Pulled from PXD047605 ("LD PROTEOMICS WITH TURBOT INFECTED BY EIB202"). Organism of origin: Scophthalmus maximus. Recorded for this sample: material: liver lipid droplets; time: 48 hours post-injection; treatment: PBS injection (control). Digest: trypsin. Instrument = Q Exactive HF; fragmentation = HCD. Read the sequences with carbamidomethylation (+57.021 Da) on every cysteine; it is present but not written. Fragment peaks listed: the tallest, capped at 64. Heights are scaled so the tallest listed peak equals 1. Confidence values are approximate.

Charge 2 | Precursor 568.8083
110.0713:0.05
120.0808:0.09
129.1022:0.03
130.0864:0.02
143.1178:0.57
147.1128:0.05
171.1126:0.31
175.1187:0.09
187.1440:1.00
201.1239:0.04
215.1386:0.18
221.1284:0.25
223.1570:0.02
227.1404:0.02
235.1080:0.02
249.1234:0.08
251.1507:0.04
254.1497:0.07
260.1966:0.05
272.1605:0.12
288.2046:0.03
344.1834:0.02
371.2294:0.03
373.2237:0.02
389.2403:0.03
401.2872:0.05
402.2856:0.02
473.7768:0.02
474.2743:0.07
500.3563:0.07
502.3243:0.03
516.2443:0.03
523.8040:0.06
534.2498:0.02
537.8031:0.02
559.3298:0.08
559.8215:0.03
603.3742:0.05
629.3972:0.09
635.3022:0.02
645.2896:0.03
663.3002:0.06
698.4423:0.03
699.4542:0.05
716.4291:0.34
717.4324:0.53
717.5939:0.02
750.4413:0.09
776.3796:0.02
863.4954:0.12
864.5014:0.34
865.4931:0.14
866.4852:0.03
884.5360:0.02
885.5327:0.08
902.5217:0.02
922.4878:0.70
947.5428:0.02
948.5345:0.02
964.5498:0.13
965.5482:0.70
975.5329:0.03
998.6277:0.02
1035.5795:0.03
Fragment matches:
y1 147.1128
y2 260.1966
y3 389.2403
y4 502.3243
y5 603.3742
y6 750.4413
y8 922.4878
y9 1035.5795
b2 215.1386
b3 272.1605
b5 534.2498
b6 635.3022
y1-H2O 129.1022
y1-NH3 130.0864
y3-H2O 371.2294
b3-H2O 254.1497
b5-H2O 516.2443
a2 187.1440
internal TLE 344.1834
Imm-F 120.0808
Interpretation: TLGDFTLEIK [fairly confident]
Modified residues: none
Monoisotopic mass: 1135.6125 Da
Precursor error: -9.2 ppm
Share of listed intensity explained: 36%
Bonds covered: 9 of 9
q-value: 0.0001
Observed mass: 1135.602 Da
Further peaks fit a co-eluting peptide: AVTFSEVLLR, 2+, precursor 567.83. Ions: b2 171.1126, y1 175.1187, y2 288.2046, y3 401.2872, y4 500.3563, y5 629.3972, y6 716.4291, y7 863.4954, y8 964.5498